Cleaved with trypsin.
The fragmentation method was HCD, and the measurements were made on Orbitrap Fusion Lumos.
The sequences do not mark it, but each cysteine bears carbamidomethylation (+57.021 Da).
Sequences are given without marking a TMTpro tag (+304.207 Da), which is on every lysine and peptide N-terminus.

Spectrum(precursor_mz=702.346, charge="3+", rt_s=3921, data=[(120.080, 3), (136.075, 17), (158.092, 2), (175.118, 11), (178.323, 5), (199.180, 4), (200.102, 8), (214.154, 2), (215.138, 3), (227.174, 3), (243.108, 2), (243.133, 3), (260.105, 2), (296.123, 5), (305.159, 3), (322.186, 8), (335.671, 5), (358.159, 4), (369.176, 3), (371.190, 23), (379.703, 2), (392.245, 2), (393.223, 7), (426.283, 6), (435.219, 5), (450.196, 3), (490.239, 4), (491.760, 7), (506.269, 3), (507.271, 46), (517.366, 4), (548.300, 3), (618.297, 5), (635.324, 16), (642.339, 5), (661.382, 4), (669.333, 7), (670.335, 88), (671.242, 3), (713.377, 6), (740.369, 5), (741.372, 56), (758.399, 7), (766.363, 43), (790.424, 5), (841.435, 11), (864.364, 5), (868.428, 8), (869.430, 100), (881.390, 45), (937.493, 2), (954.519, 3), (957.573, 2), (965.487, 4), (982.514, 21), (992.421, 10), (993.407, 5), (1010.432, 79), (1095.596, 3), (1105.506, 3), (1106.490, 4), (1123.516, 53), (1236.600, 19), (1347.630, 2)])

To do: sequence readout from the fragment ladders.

For the precursor at m/z 702.346 in charge state 3+, the neutral mass is 2104.016 Da.

The y ladder begins at 19.018 (water plus a proton) and is read from the C-terminus:
y1 175.118: +156.100 = R
y2 322.186: +147.068 = F
y3 393.223: +71.037 = A
y5 635.324: +242.101 = perhaps N + Q (order unknown)
y6 766.363: +131.039 = M
y7 881.390: +115.027 = D
y8 1010.432: +129.042 = E
y9 1123.516: +113.084 = L/I
y10 1236.600: +113.084 = L/I
Spacing between the final y ion and MH+: 868.42 = an unresolved gap

The b ladder begins at 1.007 (a proton) and is read from the N-terminus:
b1 392.245: +391.238 = S with the terminal +304.21
b2 507.271: +115.026 = D
b3 670.335: +163.064 = Y
b4 741.372: +71.037 = A
b5 869.430: +128.058 = Q
b6 982.514: +113.084 = L/I
b7 1095.596: +113.082 = L/I

What the steps support is SDYAQLLEDM{242.101}AFR; they leave the rest open. I and L are not distinguished.

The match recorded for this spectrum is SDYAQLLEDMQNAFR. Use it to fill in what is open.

Gap 242.101 -> QN (242.102)
The whole peptide comes to 2104.022 Da, against 2104.016 measured.

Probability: 0.99
Fragment assignments: 120.080 [imm(F)], 136.075 [imm(Y)], 158.092 [y1-NH3], 175.118 [y1], 199.180 [internal LL-CO], 200.102 [internal AQ], 215.138 [internal LE-CO], 227.174 [internal LL], 243.108 [internal QN], 243.133 [internal LE], 260.105 [internal MQ], 305.159 [y2-NH3], 322.186 [y2], 358.159 [internal LED], 392.245 [b1], 393.223 [y3], 490.239 [y4-NH3], 507.271 [b2], 618.297 [y5-NH3], 635.324 [y5], 642.339 [a3], 670.335 [b3], 713.377 [a4], 741.372 [b4], 766.363 [y6], 841.435 [a5], 864.364 [y7-NH3], 869.430 [b5], 881.390 [y7], 954.519 [a6], 965.487 [b6-NH3], 982.514 [b6], 992.421 [y8-H2O], 993.407 [y8-NH3], 1010.432 [y8], 1095.596 [b7], 1105.506 [y9-H2O], 1106.490 [y9-NH3], 1123.516 [y9], 1236.600 [y10], 1347.630 [y11-NH3]